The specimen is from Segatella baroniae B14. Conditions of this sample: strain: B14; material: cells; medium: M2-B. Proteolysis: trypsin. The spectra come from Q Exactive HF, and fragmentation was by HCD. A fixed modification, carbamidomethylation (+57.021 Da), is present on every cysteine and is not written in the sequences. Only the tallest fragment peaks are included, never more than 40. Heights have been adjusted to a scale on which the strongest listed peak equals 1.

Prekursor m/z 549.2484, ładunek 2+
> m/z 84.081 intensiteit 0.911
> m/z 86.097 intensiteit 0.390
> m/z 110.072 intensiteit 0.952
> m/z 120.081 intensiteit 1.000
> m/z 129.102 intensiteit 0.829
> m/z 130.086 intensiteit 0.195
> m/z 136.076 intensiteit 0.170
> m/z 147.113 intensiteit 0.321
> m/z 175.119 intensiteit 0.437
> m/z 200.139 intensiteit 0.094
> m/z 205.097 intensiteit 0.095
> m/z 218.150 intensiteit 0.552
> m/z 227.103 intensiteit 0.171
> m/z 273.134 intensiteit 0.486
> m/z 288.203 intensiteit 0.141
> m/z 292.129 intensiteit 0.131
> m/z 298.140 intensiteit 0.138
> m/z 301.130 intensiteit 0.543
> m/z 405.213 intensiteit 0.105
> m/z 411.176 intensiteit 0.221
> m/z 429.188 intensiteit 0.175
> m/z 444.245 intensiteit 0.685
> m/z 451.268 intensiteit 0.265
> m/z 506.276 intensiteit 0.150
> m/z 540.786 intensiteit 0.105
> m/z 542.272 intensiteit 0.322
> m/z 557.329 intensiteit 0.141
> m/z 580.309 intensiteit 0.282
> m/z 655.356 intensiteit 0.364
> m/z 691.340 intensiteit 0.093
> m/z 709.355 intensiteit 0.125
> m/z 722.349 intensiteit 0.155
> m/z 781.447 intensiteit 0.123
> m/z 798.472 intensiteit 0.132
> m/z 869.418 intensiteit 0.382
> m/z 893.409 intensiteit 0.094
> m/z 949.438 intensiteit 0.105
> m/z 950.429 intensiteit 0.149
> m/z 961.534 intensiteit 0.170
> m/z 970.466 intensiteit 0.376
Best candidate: FGSN(-17.03)EEYIR
Posterior probability: 90%
Other candidates: none
Modified residues: ammonia loss on N4; Formula: C49H68N12O17; Intensity explained: 27%; Backbone bonds with an ion: 8 of 8; Protein match: Putative glycosyl hydrolase, family 13 (PBR_0338, D8DXY9); Protein positions: 211-219; Observed mass: 1096.482 Da; Residues whose order the peaks leave open: none
Labelled peaks:
| m/z | ion |
|---|---|
| 86.10 | immonium L/I |
| 120.08 | immonium F |
| 136.08 | immonium Y |
| 175.12 | y1 |
| 205.10 | b2 |
| 288.20 | y2 |
| 292.13 | b3 |
| 451.27 | y3 |
| 580.31 | y4 |
| 691.34 | y5-H2O |
| 709.36 | y5 |
| 893.41 | y7 |
| 950.43 | y8 |